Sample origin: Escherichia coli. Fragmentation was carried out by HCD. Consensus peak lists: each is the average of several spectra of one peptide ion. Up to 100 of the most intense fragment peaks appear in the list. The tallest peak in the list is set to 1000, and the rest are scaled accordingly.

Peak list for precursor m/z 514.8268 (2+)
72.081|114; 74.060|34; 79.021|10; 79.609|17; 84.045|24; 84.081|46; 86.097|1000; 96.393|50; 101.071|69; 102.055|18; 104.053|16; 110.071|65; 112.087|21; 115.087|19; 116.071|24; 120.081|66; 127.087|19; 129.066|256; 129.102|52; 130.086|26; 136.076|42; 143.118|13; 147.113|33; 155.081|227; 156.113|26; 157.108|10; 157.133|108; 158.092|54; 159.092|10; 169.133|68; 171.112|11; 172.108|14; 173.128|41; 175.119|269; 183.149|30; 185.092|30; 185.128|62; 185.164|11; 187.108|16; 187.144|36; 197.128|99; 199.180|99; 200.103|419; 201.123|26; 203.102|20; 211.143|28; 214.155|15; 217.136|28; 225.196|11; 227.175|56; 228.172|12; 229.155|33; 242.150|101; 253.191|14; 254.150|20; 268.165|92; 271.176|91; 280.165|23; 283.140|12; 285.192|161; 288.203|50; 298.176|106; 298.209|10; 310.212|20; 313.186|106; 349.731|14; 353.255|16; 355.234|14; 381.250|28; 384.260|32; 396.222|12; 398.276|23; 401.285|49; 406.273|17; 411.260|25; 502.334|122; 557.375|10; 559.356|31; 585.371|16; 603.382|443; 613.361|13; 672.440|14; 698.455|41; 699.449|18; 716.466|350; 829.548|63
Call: AGALLTTLLR [0.99]
PTMs: none
Chemical formula: C46H85N13O13
Calculated monoisotopic mass: 1027.6390 Da
Share of listed intensity explained: 70%
What each peak is:
  175.119 y1
  288.203 y2
  401.285 y3
  502.334 y4
  603.382 y5
  716.466 y6
  829.548 y7
  129.066 b2
  200.103 b3
  313.186 b4
  157.108 y1-18
  158.092 y1-17
  271.176 y2-17
  384.260 y3-17
  585.371 y5-18
  698.455 y6-18
  349.731 y6-18^2
  406.273 y7-18^2
  101.071 a2
  172.108 a3
  285.192 a4
  157.133 internal AL-28
  185.092 internal TT-18
  185.128 internal AL
  199.180 internal LL-28
  203.102 internal TT
  227.175 internal LL
  242.150 internal GAL
  298.209 internal ALL
  355.234 internal GALL
  74.060 imm. T
  86.097 imm. L/I
  112.087 imm. R-17
  699.449 y6-18+i